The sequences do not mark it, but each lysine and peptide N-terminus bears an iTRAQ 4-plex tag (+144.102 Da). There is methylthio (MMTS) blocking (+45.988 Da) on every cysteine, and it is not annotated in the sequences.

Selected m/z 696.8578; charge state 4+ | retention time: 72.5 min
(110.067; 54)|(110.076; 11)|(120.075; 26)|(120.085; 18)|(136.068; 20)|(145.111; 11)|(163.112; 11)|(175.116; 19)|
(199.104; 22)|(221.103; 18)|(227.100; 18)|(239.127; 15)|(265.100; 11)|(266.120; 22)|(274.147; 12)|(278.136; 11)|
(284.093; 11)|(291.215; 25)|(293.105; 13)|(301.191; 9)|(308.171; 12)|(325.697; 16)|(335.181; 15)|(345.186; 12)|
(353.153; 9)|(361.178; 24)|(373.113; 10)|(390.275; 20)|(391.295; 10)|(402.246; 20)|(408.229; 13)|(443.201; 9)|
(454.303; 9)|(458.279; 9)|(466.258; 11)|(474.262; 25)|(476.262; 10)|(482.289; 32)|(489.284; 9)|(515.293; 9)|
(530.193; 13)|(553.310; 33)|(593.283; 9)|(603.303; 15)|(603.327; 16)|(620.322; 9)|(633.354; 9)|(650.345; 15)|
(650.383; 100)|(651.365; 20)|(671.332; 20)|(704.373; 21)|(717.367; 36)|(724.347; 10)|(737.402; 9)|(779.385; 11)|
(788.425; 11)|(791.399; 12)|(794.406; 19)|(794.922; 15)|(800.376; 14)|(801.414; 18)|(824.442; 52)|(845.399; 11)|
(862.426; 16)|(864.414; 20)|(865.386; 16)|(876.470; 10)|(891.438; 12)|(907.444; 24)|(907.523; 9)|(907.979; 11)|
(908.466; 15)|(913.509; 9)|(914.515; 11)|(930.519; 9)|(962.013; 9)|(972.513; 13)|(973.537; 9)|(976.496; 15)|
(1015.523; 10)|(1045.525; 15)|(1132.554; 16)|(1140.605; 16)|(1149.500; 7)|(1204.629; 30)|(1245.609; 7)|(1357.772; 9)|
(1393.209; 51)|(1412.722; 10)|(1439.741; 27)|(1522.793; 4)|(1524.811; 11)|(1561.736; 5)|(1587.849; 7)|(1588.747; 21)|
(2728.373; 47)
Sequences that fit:
1) SELENM(ox)LVQHVFPEFSSPAGHLR (confidence 0.99)
Molecular formula: C121[13C]3H190N33[15N]O37S | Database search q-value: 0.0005 | Order not fixed by the main ion series: S1-E2, M6-H10, V11-F12, P13-E14, G20-L22
Assignments: y1 at 175.116; int GHL at 308.171; b2 at 361.178; y3-17 at 408.229; b3 at 474.262; int PAGHL at 476.262; y4 at 482.289; y5 at 553.310; b4 at 603.303; y6-17 at 633.354; y6 at 650.383; b10^2 at 671.332; b5 at 717.367; y7 at 737.402; b12^2 at 794.406; y8 at 824.442; b14^2 at 907.444

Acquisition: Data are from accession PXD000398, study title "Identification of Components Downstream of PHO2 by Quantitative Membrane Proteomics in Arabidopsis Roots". Derived from Arabidopsis thaliana. The sample: material: root; fraction: SCX fraction 48. Protease: trypsin. The peptides were measured on TripleTOF 5600.